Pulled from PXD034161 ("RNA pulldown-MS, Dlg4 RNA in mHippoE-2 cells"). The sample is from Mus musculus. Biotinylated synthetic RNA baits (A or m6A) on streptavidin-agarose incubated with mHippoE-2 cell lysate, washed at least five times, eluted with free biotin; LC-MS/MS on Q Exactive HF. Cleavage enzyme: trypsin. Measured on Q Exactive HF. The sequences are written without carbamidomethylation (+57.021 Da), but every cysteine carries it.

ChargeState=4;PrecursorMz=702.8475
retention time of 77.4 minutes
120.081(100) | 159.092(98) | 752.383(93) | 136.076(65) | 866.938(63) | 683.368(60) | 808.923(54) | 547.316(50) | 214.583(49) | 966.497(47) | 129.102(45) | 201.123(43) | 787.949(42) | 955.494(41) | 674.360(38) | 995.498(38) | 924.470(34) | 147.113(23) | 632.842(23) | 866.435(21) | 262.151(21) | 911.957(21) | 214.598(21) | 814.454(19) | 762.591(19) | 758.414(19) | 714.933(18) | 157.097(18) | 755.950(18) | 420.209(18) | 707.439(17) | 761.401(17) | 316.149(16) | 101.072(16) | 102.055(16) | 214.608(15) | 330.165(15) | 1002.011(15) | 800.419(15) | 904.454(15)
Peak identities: y1 147.113 | y6 547.316 | y10 955.494 | y15++ 752.383 | y16++ 808.923 | y17++ 866.435 | y19++ 966.497 | y20++ 1002.011 | b2 157.097 | y16-NH3++ 800.419 | a2 129.102 | internal SL 201.123 | internal SLD 316.149 | imm Q 101.072 | imm F 120.081 | imm W 159.092
Possible sequences:
* VGWSTM[Oxidation]QASLDLGTDKFGFGFGGTGKK	highly likely
Mass error: +0.7 ppm
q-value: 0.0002
Taxon: Mus musculus
Neutral mass: 2807.361 Da